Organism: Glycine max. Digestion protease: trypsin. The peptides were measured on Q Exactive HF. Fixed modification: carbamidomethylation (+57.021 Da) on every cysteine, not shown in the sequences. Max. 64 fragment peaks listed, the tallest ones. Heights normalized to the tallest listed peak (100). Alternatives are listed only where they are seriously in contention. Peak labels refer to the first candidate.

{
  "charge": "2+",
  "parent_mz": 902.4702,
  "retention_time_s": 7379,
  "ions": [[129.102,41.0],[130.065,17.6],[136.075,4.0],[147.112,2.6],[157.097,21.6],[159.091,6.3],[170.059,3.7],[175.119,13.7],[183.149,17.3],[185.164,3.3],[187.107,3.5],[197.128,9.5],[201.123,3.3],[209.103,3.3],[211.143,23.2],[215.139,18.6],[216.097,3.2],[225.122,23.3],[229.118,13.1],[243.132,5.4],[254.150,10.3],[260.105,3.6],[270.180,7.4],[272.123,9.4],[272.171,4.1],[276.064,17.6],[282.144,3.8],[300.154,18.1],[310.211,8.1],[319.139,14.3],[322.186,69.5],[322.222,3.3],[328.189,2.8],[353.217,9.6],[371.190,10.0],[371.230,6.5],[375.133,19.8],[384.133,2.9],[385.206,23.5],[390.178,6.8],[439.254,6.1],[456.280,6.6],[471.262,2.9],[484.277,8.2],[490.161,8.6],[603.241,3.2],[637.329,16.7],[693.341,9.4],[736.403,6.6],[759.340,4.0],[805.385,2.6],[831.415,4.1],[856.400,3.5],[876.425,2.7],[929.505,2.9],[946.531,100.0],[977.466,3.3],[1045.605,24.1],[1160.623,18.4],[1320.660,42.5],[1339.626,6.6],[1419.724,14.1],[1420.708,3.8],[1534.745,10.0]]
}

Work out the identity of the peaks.
946.531 (y8), 322.186 (y2), 1320.660 (y11), 129.102 (a2), 1045.605 (y9), 385.206 (b4), 211.143 (internal PL), 157.097 (b2), 375.133 (internal DVC), 1160.623 (y10), 276.064 (internal CD), 183.149 (internal PL-CO), 637.329 (y5), 1419.724 (y12), 175.119 (y1), 229.118 (internal LD), 1534.745 (y13), 197.128 (internal VP), 490.161 (internal DVCD), 484.277 (b5), 310.211 (internal VPL), 270.180 (b3), 456.280 (a5), 736.403 (y6), 759.340 (b7), 260.105 (internal VC), 187.107 (internal VS), 201.123 (internal SI), 929.505 (y8-NH3), 328.189 (internal VLD)

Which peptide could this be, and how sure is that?
1. GVLDVCDVPLVSIDFR, 99%

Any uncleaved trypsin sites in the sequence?
None present.